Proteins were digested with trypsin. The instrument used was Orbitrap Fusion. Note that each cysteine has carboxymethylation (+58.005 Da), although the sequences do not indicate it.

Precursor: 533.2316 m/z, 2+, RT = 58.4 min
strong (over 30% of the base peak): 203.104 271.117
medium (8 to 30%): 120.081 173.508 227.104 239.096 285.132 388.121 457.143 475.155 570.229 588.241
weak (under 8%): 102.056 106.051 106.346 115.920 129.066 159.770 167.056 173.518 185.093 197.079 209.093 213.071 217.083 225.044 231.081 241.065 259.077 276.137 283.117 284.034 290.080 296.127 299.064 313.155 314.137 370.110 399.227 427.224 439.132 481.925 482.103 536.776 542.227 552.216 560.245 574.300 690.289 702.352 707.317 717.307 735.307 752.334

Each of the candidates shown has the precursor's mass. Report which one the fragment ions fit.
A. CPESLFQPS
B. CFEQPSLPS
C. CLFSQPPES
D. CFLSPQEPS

(A)

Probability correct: 99%
Ions assigned: y1 at 106.051, y2 at 203.104, b2 at 259.077, b3 at 388.121, b4 at 475.155, b5 at 588.241, b6 at 735.307, y2-H2O at 185.093, y3-H2O at 313.155, y3-NH3 at 314.137, b2-H2O at 241.065, b3-H2O at 370.110, b4-H2O at 457.143, b5-H2O at 570.229, a2 at 231.081, a5 at 560.245, a6 at 707.317, internal PE-H2O at 209.093, internal ES at 217.083, internal PE at 227.104, internal FQ at 276.137, internal PESL at 427.224, internal PESLFQ at 702.352, E immonium at 102.056, F immonium at 120.081